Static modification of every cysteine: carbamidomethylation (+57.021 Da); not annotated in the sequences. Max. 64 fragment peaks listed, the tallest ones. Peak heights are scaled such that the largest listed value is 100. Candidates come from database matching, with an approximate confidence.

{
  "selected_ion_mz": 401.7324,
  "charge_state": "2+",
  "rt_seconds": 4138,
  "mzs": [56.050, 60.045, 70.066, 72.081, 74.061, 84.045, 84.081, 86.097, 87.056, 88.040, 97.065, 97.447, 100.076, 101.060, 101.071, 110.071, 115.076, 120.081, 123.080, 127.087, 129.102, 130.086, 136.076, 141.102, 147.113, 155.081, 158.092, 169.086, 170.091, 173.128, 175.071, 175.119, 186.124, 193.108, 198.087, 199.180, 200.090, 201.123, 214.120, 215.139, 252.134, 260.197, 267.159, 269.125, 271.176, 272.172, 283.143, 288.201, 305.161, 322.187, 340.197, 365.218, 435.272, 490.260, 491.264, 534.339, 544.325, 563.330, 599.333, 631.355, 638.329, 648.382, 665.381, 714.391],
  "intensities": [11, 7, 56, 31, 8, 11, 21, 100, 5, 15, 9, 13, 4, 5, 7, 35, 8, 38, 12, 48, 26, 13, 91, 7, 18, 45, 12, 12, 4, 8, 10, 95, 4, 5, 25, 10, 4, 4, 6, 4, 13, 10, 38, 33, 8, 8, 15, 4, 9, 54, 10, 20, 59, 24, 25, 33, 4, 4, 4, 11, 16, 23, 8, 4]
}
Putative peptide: AAPQLFR
Certainty: 90%
Lower-ranked matches: none found
Share of listed intensity explained: 35%; Cleavages seen: 4 of 6; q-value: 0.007; From protein: 3-mercaptopyruvate sulfurtransferase (Mpst, Q99J99); Taxon: Mus musculus; Residues the ladder does not order: A1-P3
Labelled peaks:
70.066  imm. P
84.045  imm. Q-NH3
86.097  imm. L/I
101.071  imm. Q
120.081  imm. F
158.092  y1-NH3
175.119  y1
305.161  y2-NH3
322.187  y2
435.272  y3
563.330  y4
714.391  y6-NH3

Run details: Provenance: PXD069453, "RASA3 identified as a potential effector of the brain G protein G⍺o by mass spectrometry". Biological source: Mus musculus. The study asks whether activated Gαo directly binds effector proteins in the brain. Gαo complexes were immunopurified from mouse brain lysates pretreated with GDP or GTPγS, with control IgG immunoprecipitations as negative controls, in triplicate, and analysed by LC-MS/MS to find proteins enriched with active Gαo. Digested with trypsin. Instrument = Q Exactive Plus; fragmentation = HCD.